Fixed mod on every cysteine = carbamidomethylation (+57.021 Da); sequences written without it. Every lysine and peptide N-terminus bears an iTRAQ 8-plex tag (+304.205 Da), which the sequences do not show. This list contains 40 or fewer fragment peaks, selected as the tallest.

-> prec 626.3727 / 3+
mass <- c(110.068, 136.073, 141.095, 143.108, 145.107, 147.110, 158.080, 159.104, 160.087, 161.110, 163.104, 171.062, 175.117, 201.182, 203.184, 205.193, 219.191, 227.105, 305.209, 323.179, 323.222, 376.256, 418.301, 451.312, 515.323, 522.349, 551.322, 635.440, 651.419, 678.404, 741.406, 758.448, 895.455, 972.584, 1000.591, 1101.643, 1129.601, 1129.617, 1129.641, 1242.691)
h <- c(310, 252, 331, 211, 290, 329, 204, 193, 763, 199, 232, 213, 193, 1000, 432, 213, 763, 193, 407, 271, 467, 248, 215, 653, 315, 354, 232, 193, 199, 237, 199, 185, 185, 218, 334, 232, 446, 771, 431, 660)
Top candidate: ARPELEELLAK 80%; AKM(ox)SAELAK 5%
Another sequence also explains some of the peaks.
Neutral mass: 1876.096 Da
Assignments, assuming the first:
m/z 451.31: y1
m/z 522.35: y2
m/z 635.44: y3
m/z 376.26: b1
m/z 758.45: b4
m/z 1000.59: b6
m/z 1129.62: b7
m/z 1242.69: b8
m/z 678.40: b9++
m/z 515.32: b2-NH3
m/z 741.41: b4-NH3
m/z 972.58: a6

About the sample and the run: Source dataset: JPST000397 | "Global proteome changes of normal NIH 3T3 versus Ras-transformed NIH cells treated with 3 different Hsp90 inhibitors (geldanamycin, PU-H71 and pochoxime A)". The sample material stems from Mus musculus. The digestion used trypsin. Source instrument: TripleTOF 5600.